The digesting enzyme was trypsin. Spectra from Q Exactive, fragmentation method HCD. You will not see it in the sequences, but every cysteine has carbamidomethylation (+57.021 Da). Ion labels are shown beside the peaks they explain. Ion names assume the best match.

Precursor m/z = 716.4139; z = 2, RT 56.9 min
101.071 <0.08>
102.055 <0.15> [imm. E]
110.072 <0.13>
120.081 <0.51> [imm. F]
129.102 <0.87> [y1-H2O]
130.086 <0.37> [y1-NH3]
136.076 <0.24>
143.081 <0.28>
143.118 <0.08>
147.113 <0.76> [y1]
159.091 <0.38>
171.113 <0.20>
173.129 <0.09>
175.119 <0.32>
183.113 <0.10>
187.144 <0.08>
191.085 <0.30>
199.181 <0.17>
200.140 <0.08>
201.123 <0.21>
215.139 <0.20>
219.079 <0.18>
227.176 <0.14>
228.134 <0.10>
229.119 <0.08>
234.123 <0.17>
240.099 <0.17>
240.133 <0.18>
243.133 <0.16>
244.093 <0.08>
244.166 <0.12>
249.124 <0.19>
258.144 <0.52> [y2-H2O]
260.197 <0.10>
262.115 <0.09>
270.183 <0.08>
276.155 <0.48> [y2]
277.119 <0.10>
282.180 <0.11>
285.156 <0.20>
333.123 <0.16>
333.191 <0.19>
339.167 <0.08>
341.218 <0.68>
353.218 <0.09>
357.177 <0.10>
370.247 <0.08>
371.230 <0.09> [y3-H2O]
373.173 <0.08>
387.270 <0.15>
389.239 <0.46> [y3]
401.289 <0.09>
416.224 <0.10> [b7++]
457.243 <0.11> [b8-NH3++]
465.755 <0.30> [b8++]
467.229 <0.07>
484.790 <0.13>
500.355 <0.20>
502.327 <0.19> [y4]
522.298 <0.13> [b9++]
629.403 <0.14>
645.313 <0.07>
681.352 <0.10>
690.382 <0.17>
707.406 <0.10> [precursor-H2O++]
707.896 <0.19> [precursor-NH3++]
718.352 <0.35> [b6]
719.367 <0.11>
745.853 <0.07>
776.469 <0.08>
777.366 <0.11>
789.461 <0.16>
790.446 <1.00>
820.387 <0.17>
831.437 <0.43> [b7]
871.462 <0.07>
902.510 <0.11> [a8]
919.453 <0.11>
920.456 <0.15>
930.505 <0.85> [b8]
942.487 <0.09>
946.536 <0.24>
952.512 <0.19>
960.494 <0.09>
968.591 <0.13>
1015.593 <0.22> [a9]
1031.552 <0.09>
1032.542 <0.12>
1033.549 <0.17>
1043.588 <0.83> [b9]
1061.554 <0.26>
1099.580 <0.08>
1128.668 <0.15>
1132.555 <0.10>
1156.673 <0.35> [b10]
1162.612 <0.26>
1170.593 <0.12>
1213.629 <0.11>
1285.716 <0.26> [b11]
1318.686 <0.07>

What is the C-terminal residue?
It is lysine (K).

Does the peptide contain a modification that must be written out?
No, nothing to report.

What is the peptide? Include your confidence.
RFELGDIVIIEK
Posterior probability: 0.99

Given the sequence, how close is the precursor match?
Against the calculated m/z of 716.4139, the error is 0.0 ppm.